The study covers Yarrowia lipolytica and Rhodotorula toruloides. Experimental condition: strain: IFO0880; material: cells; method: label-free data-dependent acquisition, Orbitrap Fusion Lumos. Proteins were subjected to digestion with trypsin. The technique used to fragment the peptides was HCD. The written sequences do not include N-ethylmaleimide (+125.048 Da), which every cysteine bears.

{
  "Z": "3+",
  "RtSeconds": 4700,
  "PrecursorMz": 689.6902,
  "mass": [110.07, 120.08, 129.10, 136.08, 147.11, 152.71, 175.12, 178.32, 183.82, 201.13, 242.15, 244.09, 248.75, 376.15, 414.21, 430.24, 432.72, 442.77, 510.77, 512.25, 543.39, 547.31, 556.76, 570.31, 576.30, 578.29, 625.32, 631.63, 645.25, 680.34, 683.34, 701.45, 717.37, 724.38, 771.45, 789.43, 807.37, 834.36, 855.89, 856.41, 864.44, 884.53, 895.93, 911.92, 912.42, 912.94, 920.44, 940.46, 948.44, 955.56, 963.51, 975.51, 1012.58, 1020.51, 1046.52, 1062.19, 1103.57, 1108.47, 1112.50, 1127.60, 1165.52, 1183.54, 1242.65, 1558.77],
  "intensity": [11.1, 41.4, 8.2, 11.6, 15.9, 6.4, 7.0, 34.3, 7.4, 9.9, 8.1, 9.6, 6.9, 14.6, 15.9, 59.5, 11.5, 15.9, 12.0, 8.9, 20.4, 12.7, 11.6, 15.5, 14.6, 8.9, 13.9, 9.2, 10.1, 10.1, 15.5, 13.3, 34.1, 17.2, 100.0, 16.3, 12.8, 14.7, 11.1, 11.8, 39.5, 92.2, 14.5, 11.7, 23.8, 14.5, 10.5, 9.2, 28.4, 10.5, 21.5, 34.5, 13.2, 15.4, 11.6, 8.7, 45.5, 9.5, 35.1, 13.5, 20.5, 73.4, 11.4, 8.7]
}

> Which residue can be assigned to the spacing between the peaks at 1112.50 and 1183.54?
The spacing comes out at 71.04. That corresponds to alanine (A), residue mass 71.04.

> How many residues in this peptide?
Residue count: 18.

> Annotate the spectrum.
- imm(H), 110.07
- y1-H2O, 129.10
- imm(Y), 136.08
- y1, 147.11
- GAI internal, 242.15
- DGA internal, 244.09
- b3, 414.21
- y7 2+, 442.77
- y5, 543.39
- b10 2+, 556.76
- b5, 625.32
- b6, 724.38
- y6, 771.45
- y7, 884.53
- b16-NH3 2+, 895.93
- b8, 940.46
- y8, 955.56
- y9, 1012.58
- b10, 1112.50
- y10, 1127.60
- b11-H2O, 1165.52
- b11, 1183.54
- y11, 1242.65

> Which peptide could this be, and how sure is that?
1) IYHPNVTDDGAICIGLLK (confident)